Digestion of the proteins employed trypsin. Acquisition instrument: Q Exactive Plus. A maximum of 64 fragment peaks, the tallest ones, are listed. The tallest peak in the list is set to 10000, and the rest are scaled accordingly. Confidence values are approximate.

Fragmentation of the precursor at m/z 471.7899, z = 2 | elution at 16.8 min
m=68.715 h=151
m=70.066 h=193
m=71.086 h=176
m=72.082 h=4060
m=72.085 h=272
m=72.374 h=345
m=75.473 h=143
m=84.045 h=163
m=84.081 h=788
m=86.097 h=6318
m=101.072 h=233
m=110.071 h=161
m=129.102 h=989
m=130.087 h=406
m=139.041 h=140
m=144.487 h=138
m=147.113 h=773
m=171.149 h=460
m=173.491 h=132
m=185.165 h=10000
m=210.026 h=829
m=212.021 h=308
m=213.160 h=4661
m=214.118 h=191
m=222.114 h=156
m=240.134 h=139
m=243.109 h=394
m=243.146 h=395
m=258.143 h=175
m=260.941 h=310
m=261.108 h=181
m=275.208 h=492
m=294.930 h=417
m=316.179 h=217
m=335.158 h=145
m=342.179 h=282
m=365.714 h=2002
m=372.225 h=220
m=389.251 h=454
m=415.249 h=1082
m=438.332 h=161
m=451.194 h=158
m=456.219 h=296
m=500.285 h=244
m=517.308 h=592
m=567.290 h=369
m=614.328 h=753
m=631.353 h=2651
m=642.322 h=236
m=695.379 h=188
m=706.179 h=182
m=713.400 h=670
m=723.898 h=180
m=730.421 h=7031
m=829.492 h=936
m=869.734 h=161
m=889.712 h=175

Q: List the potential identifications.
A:
* LVVNQNKK 99%

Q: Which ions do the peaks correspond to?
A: a2 (185.165), y6 (730.421), imm. L/I (86.097), b2 (213.160), imm. V (72.082), y5 (631.353), y6^2 (365.714), y7^2 (415.249), y1-H2O (129.102), y7 (829.492), imm. K-NH3 (84.081), y1 (147.113), y5-NH3 (614.328), y6-NH3 (713.400), y4 (517.308), y2 (275.208), y3 (389.251), y1-NH3 (130.087), int. NK (243.146), int. NQ (243.109), int. VNQN (456.219), int. VNQ (342.179), y4-NH3 (500.285), imm. Q (101.072), y3-NH3 (372.225), y5^2 (316.179), int. VN (214.118), imm. Q-NH3 (84.045)

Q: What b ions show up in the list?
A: b2.

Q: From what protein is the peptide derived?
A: Clathrin heavy chain 1 (CHC1, Q0WNJ6), residues 451 to 458; number of other genes with the same peptide: 3.